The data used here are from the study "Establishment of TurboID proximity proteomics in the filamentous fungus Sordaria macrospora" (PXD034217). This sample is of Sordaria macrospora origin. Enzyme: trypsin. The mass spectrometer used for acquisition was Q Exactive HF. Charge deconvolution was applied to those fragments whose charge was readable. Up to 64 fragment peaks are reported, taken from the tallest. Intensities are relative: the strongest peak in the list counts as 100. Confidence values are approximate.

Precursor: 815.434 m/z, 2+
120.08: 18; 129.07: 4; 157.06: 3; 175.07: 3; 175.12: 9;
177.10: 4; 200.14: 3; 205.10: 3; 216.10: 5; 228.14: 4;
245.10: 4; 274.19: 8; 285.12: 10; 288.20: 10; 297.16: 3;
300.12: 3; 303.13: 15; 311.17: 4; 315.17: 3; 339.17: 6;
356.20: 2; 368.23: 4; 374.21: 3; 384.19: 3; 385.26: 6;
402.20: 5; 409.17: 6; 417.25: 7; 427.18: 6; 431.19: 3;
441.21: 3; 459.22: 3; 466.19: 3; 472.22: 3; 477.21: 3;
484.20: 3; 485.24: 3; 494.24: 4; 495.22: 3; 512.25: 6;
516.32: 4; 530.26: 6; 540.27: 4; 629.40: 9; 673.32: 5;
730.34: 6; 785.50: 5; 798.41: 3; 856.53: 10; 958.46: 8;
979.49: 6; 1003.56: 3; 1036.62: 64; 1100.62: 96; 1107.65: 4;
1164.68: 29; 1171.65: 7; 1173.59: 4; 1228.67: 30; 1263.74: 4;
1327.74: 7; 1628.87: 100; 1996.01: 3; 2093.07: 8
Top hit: SSQVGAPM(ox)AGVLVELR
Certainty: 99%
Close rivals: nothing close
PTMs: oxidation on M8
Calculated mass: 1628.8556 Da
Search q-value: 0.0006
Taxon: Sordaria macrospora
Neutral mass: 1628.853 Da
Fragment ions:
  129.07 internal-GA
  157.06 b2-H2O
  175.07 b2
  175.12 y1
  200.14 internal-QV-CO
  216.10 internal-SQ
  228.14 internal-QV
  245.10 internal-PM(ox)
  285.12 b3-H2O
  288.20 y2
  297.16 internal-SQV-H2O
  303.13 b3
  315.17 internal-SQV
  356.20 internal-QVGA
  374.21 a4
  384.19 b4-H2O
  402.20 b4
  417.25 y3
  441.21 b5-H2O
  459.22 b5
  472.22 internal-PM(ox)AGV
  512.25 b6-H2O
  516.32 y4
  530.26 b6
  629.40 y5
  856.53 y8
  1003.56 y9
  1036.62 y10-CH4SO
  1100.62 y10
  1107.65 y11-CH4SO
  1164.68 y12-CH4SO
  1171.65 y11
  1228.67 y12
  1263.74 y13-CH4SO
  1327.74 y13